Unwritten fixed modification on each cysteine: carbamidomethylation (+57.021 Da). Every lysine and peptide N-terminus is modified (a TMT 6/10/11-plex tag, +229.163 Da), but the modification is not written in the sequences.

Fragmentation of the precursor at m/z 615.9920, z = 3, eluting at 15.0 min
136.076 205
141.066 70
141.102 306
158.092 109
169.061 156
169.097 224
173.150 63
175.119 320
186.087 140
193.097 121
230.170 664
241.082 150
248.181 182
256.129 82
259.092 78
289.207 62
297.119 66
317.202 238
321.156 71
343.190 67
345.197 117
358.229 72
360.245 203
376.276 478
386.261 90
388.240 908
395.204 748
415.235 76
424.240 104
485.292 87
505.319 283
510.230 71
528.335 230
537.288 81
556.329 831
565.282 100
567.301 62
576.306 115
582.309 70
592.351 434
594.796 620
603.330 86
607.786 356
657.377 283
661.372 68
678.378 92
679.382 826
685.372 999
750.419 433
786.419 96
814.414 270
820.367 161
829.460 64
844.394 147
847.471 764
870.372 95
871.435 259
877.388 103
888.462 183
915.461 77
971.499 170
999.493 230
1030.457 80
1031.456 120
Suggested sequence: SAPAEEGQPASSEK
Chance of being right: 0.99
Could also be: none close
Monoisotopic mass: 1844.9522 Da; Observed mass: 1844.954 Da; Residues whose order the peaks leave open: none
Peaks accounted for: 141.102 = internal AP-28, 158.092 = internal GQ-28, 169.097 = internal AP, 186.087 = internal GQ, 230.170 = intact tag, 241.082 = internal EE-18, 256.129 = internal PAS, 259.092 = internal EE, 289.207 = a1, 317.202 = b1, 360.245 = a2, 376.276 = y1, 388.240 = b2, 415.235 = y6-18^2+, 424.240 = y6^2+, 485.292 = b3, 505.319 = y2, 528.335 = a4, 556.329 = b4, 592.351 = y3, 657.377 = a5, 661.372 = y4-18, 679.382 = y4, 685.372 = b5, 750.419 = y5, 786.419 = a6, 814.414 = b6, 829.460 = y6-18, 847.471 = y6, 871.435 = b7, 971.499 = a8, 999.493 = b8

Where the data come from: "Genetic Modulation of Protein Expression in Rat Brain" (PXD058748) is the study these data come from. The biological material was derived from Rattus norvegicus. Recorded for this sample: material: whole brain. Digested with trypsin. Instrument: Orbitrap Fusion (fragmentation by HCD).